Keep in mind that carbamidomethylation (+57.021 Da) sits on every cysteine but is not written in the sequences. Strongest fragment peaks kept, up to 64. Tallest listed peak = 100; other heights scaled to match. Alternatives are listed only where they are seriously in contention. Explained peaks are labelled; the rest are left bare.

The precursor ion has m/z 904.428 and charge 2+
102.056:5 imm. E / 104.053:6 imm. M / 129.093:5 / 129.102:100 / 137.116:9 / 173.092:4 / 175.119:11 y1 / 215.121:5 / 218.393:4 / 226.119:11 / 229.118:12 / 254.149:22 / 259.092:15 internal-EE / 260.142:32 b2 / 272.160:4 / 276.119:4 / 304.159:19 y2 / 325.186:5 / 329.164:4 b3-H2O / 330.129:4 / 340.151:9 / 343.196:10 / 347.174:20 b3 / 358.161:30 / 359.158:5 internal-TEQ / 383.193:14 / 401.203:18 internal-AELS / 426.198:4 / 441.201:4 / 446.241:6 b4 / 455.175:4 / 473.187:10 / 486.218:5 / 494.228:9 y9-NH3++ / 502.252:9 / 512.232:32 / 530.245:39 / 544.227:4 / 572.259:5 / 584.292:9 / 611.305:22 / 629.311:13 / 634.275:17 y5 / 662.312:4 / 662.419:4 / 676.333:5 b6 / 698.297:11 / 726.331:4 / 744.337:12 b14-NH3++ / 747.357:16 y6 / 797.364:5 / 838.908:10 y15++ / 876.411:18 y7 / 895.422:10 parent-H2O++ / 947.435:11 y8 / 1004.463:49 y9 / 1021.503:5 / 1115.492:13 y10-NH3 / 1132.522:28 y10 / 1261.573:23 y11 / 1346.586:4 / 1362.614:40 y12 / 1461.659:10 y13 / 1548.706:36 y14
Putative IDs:
1. MKSVTEQGAELSNEER | 0.99
PTMs: none | Cleavages seen: 13 of 15 | From protein: 14-3-3 protein zeta/delta (YWHAZ, P63104) | Observed mass: 1806.841 Da | Stretches of unproven order: S12-E14

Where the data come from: Sample origin: Homo sapiens. Experimental condition: strain: MCF-7; material: cell lysate; method: SILAC, Q Exactive; silac pair: MCF-7 vs MCF-7 control. Peptide fragmentation: HCD.